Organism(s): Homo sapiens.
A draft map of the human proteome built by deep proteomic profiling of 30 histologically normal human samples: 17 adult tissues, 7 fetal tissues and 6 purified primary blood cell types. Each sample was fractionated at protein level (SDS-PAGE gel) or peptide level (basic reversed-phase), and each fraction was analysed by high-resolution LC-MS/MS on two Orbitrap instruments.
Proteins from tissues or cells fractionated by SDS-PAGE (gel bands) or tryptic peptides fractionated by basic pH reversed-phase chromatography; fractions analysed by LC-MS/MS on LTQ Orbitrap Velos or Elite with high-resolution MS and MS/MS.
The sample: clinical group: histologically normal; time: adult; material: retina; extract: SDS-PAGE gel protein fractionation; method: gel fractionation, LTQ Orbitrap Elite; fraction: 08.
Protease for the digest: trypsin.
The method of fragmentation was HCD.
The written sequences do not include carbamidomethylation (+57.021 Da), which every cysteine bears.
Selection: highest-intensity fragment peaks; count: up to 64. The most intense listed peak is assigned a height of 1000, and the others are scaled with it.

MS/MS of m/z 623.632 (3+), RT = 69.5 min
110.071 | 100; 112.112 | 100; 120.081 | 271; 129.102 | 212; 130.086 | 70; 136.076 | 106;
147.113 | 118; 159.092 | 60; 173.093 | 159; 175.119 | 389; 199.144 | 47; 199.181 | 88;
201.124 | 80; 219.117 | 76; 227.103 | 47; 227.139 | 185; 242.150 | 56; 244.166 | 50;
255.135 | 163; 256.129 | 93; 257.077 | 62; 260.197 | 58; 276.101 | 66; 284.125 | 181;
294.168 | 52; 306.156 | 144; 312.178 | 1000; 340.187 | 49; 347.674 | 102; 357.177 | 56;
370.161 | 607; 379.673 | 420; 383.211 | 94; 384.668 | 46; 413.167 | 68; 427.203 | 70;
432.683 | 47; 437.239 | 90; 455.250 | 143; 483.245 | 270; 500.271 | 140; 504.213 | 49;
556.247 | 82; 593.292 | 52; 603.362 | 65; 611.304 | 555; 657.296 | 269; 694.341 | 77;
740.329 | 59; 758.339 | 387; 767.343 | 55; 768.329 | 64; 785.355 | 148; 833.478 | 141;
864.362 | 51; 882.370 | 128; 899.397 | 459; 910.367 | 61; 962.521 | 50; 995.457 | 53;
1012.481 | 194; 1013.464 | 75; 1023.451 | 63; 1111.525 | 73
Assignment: [+42.0106]-IDDLQMVLNQTEDHR, firm, 99%
Mods: acetylation on the N-terminus | Bond coverage: 9 of 14 | From protein: V-type proton ATPase 116 kDa subunit a 1 (ATP6V0A1, Q93050) | Organism: Homo sapiens | Observed mass: 1867.874 Da | Residues whose order the peaks leave open: I1-M6
Assignments: imm(H) = 110.071 | y(1) = 175.119 | y(2)-H2O = 294.168 | y(2) = 312.178 | internal DLQ = 357.177 | y(6)-NH3 2+ = 384.668 | y(3) = 427.203 | y(4) = 556.247 | y(5) = 657.296 | b(6)-H2O = 740.329 | b(6) = 758.339 | y(6)-H2O = 767.343 | y(6)-NH3 = 768.329 | y(6) = 785.355 | y(7)-NH3 = 882.370 | y(7) = 899.397 | y(8)-NH3 = 995.457 | y(8) = 1012.481